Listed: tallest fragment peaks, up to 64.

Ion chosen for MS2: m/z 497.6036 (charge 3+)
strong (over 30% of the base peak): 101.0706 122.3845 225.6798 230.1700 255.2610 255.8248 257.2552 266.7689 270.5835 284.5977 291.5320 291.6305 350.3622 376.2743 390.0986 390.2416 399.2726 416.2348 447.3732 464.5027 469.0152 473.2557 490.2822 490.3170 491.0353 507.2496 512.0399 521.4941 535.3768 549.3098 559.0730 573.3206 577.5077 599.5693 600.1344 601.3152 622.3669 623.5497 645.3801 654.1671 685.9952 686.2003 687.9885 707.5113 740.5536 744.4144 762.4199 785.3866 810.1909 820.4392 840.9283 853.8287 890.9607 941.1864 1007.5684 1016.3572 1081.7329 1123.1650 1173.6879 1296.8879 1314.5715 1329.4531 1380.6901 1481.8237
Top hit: (+229.16)-EGGQQGNTNK(+229.16), probability 0.98
PTMs: a TMT 6/10/11-plex tag on the N-terminus and a TMT 6/10/11-plex tag on K10
Elemental formula: C55[13C]8H105N17[15N]2O22
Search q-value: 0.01
From protein: Profilin (MGAL_10B041021, A0A8B6FT25)
Location: 116-125
Taxon: Mytilus galloprovincialis
Order not shown by the fragments: E1-G2, G6-T8
Annotated peaks: 473.2557 -> b3, 230.1700 -> cleaved tag, 601.3152 -> b4, 744.4144 -> y5-H2O, 490.3170 -> y2, 376.2743 -> y1, 101.0706 -> imm(Q), 416.2348 -> b2, 762.4199 -> y5, 573.3206 -> a4

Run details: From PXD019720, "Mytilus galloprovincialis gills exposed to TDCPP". Taxon: Mytilus galloprovincialis. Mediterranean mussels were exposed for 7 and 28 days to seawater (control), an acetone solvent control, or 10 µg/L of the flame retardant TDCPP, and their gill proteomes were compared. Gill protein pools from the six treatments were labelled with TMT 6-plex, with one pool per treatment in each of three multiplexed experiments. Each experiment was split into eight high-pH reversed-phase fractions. Sample conditions: run type: fraction series; material: gills; mixed conditions: control, solvent control (acetone) and TDCPP 10 µg/L at 7 and 28 days; extract: high pH reversed-phase peptide fraction; fraction: fraction 2. The peptides result from digestion with trypsin. Mass spectrometer used: LTQ Orbitrap Elite.